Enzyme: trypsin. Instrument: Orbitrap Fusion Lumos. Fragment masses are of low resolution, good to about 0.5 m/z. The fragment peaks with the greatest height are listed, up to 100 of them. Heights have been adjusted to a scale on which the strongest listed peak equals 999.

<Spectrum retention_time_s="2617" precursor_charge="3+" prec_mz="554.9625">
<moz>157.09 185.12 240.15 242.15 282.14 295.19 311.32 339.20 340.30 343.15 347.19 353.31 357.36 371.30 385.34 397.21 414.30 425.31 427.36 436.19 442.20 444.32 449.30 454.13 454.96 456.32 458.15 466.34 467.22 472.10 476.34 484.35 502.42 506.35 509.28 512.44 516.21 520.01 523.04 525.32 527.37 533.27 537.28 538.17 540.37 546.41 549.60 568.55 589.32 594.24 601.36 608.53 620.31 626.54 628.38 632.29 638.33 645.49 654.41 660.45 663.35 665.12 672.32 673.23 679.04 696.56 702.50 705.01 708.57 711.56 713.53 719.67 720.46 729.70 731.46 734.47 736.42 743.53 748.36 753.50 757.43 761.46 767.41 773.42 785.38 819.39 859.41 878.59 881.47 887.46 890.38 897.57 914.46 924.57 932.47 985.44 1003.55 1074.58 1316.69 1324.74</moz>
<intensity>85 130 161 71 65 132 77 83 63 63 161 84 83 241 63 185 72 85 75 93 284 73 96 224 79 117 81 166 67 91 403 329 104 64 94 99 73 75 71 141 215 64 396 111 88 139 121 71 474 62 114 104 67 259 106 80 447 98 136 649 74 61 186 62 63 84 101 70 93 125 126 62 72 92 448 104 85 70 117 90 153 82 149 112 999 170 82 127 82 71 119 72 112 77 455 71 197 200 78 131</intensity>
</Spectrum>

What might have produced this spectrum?
IAGPPSDFFAALEKLS, probability 99%

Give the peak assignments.
347.19  y3
476.34  y4
589.32  y5
295.19  y5²⁺
660.45  y6
731.46  y7
878.59  y8
1324.74  y12
711.56  y13²⁺
185.12  b2
242.15  b3
339.20  b4
436.19  b5
638.33  b7
785.38  b8
932.47  b9
1003.55  b10
502.42  b10²⁺
1074.58  b11
537.28  b11²⁺
594.24  b12²⁺
1316.69  b13
702.50  y13-H2O²⁺
620.31  b7-H2O
767.41  b8-H2O
914.46  b9-H2O
985.44  b10-H2O
157.09  a2

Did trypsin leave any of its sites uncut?
Number missed: 1, directly after K14.

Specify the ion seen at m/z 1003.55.
m/z 1003.55: b10, the first 10 residues (IAGPPSDFFA), charge 1+.